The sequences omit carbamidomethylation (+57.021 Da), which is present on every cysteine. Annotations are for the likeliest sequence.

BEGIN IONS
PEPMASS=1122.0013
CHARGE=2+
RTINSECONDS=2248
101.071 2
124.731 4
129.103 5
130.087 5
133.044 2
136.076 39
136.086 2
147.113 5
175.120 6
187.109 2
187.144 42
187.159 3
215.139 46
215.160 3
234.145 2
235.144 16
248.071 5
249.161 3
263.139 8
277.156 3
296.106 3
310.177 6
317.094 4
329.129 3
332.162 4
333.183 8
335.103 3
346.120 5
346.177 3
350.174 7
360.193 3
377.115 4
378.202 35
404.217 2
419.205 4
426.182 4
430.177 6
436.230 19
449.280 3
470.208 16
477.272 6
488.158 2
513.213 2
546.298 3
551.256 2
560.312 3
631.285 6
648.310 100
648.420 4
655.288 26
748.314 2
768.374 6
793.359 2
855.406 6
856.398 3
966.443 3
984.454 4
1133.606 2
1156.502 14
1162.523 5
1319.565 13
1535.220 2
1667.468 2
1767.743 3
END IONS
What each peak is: Q immonium = 101.07; y(1)-H2O = 129.10; y(1)-NH3 = 130.09; C(cam) immonium = 133.04; Y immonium = 136.08; y(1) = 147.11; VS internal = 187.11; a(2) = 187.14; b(2) = 215.14; YV-CO internal = 235.14; SC internal = 248.07; IY-CO internal = 249.16; YV internal = 263.14; IY internal = 277.16; y(2) = 310.18; SCS-H2O internal = 317.09; YVS-H2O internal = 332.16; SCS internal = 335.10; GQC internal = 346.12; YVS internal = 350.17; b(3)-H2O = 360.19; b(3) = 378.20; a(4) = 449.28; y(3) = 470.21; b(4) = 477.27; b(5)-H2O = 546.30; y(5) = 655.29; y(6) = 768.37; b(7)-H2O = 793.36; y(7) = 855.41; y(8)-H2O = 966.44; y(8) = 984.45; y(10) = 1156.50; y(11) = 1319.57
Best hit: TIYVSCSLYGDESIGQCYK (confident)
Mods: only the fixed ones
Theoretical neutral mass: 2241.9922 Da
Explained intensity: 62%
Precursor neutral mass: 2241.988 Da

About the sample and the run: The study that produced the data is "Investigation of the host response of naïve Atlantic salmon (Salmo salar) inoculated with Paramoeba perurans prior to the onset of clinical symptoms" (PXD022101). The specimen is from Salmo salar. Sample conditions: material: blood serum. Enzyme used for proteolysis: trypsin. MS/MS on Q Exactive, fragmentation by HCD.